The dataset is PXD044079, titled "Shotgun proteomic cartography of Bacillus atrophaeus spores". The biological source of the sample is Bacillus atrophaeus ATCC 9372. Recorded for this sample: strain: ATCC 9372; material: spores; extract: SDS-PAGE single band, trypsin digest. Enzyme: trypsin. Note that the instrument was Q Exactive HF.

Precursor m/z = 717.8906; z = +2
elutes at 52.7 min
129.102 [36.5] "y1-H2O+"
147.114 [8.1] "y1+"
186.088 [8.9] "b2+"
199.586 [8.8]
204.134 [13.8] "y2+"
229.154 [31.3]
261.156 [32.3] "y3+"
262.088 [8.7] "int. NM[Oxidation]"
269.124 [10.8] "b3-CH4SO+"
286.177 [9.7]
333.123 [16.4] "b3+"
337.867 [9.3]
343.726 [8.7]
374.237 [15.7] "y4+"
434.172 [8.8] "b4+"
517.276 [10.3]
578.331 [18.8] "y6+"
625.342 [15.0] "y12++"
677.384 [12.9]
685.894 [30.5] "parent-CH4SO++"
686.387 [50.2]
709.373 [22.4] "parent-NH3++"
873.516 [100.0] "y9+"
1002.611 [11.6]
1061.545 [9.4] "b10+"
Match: ANM[Oxidation]TKPVVGFIGGK
Assignment confidence: high, 99%
Modified residues: oxidation on M3
Calculated monoisotopic mass: 1433.7701 Da
Mass error: -2.4 ppm
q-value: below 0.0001
Source protein: Succinate--CoA ligase [ADP-forming] subunit alpha (sucD, A0ABM5LWL2)
Residues: 224-237
Neutral mass: 1433.767 Da
Residues whose order the peaks leave open: A1-N2, P6-V8, G9-F10